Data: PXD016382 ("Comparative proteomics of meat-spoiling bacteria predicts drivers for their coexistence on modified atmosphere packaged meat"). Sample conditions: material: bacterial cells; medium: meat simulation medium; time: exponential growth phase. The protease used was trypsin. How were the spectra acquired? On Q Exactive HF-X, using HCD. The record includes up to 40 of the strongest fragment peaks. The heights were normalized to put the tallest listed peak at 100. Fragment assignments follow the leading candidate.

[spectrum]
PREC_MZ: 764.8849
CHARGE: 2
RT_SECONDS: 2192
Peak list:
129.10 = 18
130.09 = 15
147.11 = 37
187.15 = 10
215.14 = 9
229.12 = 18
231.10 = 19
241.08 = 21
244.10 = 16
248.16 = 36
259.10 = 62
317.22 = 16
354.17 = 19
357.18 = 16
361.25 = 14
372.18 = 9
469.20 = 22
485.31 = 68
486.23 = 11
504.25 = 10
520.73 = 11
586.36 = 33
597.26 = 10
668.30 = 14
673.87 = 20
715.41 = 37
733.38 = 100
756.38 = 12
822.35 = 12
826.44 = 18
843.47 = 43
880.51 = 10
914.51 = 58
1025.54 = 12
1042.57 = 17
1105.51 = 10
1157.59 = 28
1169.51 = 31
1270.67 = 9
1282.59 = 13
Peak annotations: y1 +K (147.11) | y3 +GI (317.22) | y5 +PA (485.31) | y6 +T (586.36) | y7 +E (715.41) | y8 +Q (843.47) | y9 +A (914.51) | y10 +Q (1042.57) | y11 +D (1157.59) | y12 +L (1270.67) | b2 +EE (259.10) | b3 +L (372.18) | y1-H2O (129.10) | y1-NH3 (130.09) | y8-NH3 (826.44) | y10-NH3 (1025.54) | b2-H2O (241.08) | b3-H2O (354.17) | b4-H2O (469.20) | b5-H2O (597.26) | b6-H2O (668.30) | a2 (231.10) | precursor-NH3++ (756.38) | internal LD (229.12) | internal DQ (244.10) | internal LDQ (357.18)
Proposed sequence: EELDQAQETPAGIK 0.99
Formula: C64H105N17O26 | Monoisotopic mass: 1527.7417 Da | Explained intensity: 68% | Protein match: RNA polymerase sigma factor SigA (rpoD, A0AB35G0F0) | Organism: Leuconostoc gelidum | Measured neutral mass: 1527.755 Da | Order taken from the database: P10-A11, G12-I13
Probable second peptide in the scan: RNM[Oxidation]TTSDFAEITK, charge 2, m/z 765.38; its peaks: y2 (248.16) | y3 (361.25) | b7 (822.35) | b10 (1169.51) | b11 (1282.59)